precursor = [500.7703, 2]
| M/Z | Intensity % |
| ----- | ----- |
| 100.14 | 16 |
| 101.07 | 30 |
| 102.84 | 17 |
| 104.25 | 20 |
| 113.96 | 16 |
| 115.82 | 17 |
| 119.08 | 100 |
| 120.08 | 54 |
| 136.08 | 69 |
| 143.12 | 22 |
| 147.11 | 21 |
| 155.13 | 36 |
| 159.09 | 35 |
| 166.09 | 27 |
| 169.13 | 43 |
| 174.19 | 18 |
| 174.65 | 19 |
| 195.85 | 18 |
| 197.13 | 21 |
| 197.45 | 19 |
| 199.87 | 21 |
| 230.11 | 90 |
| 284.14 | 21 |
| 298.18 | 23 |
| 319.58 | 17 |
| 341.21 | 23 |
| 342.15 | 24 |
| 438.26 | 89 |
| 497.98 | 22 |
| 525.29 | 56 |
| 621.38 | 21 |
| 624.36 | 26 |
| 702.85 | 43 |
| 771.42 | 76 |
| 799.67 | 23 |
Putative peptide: TQFVSPWK(+8.01)
How sure: very high, 99%
Modifications: a heavy SILAC label on K8 | Molecular formula: C42[13C]6H69N9[15N]2O12 | Precursor mass error: -0.9 ppm | Share of listed intensity explained: 45% | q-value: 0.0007 | Source protein: AP-3 complex subunit beta-1 (AP3B1, O00203) | Organism: Homo sapiens | Precursor neutral mass: 999.526 Da | Residues the ladder does not order: T1-Q2
Labelled peaks: immonium Q (101.07), immonium F (120.08), y1 (155.13), immonium W (159.09), b2 (230.11), internal-PW (284.14), y2 (341.21), y3 (438.26), y4 (525.29), y5 (624.36), y6 (771.42)

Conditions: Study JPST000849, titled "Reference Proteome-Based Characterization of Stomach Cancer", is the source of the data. The material is from Homo sapiens. The sample: strain: MKN-45; material: cells; health: stomach cancer; fraction: fraction 7. Digested with trypsin. Run on Q Exactive, fragmented with HCD.